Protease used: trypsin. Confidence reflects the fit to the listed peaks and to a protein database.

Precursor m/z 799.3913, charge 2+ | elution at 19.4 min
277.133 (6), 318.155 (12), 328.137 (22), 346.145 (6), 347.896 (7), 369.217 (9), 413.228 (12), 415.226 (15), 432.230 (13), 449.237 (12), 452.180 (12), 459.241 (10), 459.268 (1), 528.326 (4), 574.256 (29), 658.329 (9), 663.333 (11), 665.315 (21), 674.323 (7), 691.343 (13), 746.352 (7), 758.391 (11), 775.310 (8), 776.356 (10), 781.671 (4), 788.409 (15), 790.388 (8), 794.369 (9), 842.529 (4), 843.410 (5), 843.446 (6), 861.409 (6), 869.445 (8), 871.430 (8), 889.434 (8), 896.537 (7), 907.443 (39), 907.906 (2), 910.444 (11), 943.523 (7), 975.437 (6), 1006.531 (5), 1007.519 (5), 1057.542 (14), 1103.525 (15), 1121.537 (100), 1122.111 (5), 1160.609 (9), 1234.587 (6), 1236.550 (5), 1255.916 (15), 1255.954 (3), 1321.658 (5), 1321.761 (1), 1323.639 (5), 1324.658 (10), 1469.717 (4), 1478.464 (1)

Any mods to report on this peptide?
Yes. Mods: oxidation on M10.

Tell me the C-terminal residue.
Lysine (K).

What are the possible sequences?
1. EFSIDVLEEM[Oxidation]LEK - 0.99

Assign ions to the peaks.
y_5 = 665.315, y_6 = 794.369, y_7 = 907.443, y_8 = 1006.531, y_9 = 1121.537, y_11 = 1321.658, b_6 = 691.343, y_6-H2O = 776.356, y_7-CH4SO = 843.446, y_7-H2O = 889.434, y_9-CH4SO = 1057.542, y_9-H2O = 1103.525, b_3-H2O = 346.145, b_5-H2O = 574.256, a_6 = 663.333, precursor-H2O²⁺ = 790.388

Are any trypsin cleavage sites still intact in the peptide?
No, none.